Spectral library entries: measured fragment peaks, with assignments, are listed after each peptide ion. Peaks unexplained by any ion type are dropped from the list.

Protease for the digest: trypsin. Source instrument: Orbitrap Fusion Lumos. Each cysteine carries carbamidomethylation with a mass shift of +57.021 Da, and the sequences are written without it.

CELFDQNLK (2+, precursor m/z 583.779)
```
120.081/227 [imm. F]
129.102/165 [y1-H2O]
130.086/96 [y1-NH3]
133.043/344 [a1]
147.112/127 [y1]
233.163/80 [int. LF-CO]
243.108/59 [int. QN]
243.133/54 [int. EL]
244.092/190 [int. DQ]
261.157/68 [int. LF]
262.085/687 [a2]
290.080/1000 [b2]
358.135/97 [int. DQN]
374.238/158 [y3]
403.163/249 [b3]
484.284/55 [y4-H2O]
485.271/134 [y4-NH3]
502.297/187 [y4]
505.202/107 [int. FDQN]
574.774/69 [p-H2O(2+)]
575.263/63 [p-NH3(2+)]
617.325/318 [y5]
764.393/765 [y6]
877.475/808 [y7]
1006.515/84 [y8]
```
Certainty: 99%

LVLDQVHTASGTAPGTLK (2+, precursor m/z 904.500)
```
110.071/109 [imm. H]
129.102/129 [y1-H2O]
130.085/84 [y1-NH3]
147.112/161 [y1]
155.080/82 [int. PG]
185.165/381 [a2]
213.159/322 [b2]
228.133/82 [int. QV]
229.117/66 [int. LD]
237.133/62 [int. VH]
238.117/142 [int. PGT-H2O]
239.113/70 [int. HT]
242.185/44 [y2-H2O]
244.091/81 [int. DQ]
256.128/142 [int. PGT]
260.196/178 [y2]
326.242/64 [b3]
328.184/53 [int. VLD]
343.161/51 [int. DQV]
357.175/228 [int. LDQ]
361.242/62 [y3]
369.213/113 [int. PGTL]
418.265/60 [y4]
441.265/126 [b4]
456.243/116 [int. VLDQ]
497.308/154 [y5-H2O]
515.317/1000 [y5]
569.329/191 [b5]
586.355/158 [y6]
668.393/127 [b6]
744.420/136 [y8]
777.457/73 [a7]
805.452/131 [b7]
831.451/161 [y9]
895.476/48 [p-H2O(2+)]
902.492/257 [y10]
959.526/51 [b9-H2O]
960.519/52 [b9-NH3]
977.542/57 [b9]
985.526/56 [y11-H2O]
1003.544/441 [y11]
1064.554/95 [b10]
1122.581/317 [y12-H2O]
1140.598/772 [y12]
1204.635/67 [b12-H2O]
1205.611/56 [b12-NH3]
1222.651/57 [b12]
1239.648/87 [y13]
1275.669/73 [b13-H2O]
1276.657/59 [b13-NH3]
1293.670/139 [b13]
```
Certainty: 99%